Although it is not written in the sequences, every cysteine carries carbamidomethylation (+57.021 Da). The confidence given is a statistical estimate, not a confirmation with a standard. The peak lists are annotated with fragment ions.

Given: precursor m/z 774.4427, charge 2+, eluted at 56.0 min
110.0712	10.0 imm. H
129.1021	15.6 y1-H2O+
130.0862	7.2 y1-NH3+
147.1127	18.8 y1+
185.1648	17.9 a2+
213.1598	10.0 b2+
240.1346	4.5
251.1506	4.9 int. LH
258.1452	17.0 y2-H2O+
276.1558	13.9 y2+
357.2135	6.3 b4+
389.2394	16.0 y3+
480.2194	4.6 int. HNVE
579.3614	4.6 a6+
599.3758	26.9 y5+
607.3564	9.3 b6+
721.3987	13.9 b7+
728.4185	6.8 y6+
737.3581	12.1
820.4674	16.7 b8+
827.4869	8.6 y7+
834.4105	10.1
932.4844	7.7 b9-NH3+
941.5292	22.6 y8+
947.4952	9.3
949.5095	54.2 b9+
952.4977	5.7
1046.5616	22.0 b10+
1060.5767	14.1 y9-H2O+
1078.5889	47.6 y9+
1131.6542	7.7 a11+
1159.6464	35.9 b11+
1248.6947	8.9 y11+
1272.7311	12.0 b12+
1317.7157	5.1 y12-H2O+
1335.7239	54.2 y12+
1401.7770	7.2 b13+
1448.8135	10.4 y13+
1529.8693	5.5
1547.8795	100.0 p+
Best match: VISGLHNVEPILEK
Reliability: 0.99
PTMs: none
Molecular formula: C70H118N18O21
Monoisotopic mass: 1546.8719 Da
Explained intensity: 93%
Measured neutral mass: 1546.871 Da
Residues the ladder does not order: none

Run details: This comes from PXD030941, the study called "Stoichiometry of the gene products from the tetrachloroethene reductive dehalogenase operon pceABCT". Proteins were cut into peptides with trypsin. For these measurements the instrument was Orbitrap Exploris 480.